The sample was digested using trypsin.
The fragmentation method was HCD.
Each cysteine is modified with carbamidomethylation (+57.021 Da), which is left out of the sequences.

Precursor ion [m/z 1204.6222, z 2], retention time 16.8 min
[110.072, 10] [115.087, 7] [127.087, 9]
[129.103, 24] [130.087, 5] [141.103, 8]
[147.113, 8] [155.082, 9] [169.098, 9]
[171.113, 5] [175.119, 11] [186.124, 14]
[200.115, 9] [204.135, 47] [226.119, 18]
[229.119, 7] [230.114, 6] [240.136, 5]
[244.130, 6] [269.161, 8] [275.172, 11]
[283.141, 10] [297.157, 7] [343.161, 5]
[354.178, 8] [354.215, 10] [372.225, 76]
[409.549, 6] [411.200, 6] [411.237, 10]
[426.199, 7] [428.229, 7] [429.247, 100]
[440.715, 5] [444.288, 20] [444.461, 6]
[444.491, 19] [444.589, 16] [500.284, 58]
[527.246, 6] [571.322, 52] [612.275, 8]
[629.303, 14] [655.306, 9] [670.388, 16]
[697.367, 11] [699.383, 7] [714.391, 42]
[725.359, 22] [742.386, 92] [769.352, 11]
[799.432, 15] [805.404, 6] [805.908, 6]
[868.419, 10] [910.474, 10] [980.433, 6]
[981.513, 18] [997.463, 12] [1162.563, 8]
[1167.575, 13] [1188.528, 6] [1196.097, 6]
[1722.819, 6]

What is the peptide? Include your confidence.
[Carbamyl]-RVENSIPAAGETQNVEVAAGPAGK - near certain

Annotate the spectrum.
147.113 is y1, 204.135 is y2, 275.172 is y3, 372.225 is y4, 429.247 is y5, 500.284 is y6, 571.322 is y7, 670.388 is y8, 799.432 is y9, 200.115 is b1, 428.229 is b3, 629.303 is b5, 742.386 is b6, 910.474 is b8, 981.513 is b9, 1167.575 is b11, 805.404 is b15^2, 129.103 is y1-H2O, 130.087 is y1-NH3, 186.124 is y2-H2O, 354.215 is y4-H2O, 411.200 is b3-NH3, 612.275 is b5-NH3, 725.359 is b6-NH3, 714.391 is a6, 1196.097 is parent-NH3^2, 127.087 is int GP-CO, 141.103 is int PA-CO, 155.082 is int GP, 169.098 is int PA, 171.113 is int VA, 226.119 is int AGP, 229.119 is int VE, 230.114 is int TQ, 240.136 is int PAA, 283.141 is int GPAG, 297.157 is int PAAG, 343.161 is int VEN, 426.199 is int PAAGE, 527.246 is int PAAGET, 805.908 is b15^2 13C

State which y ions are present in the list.
y1, y2, y3, y4, y5, y6, y7, y8 and y9.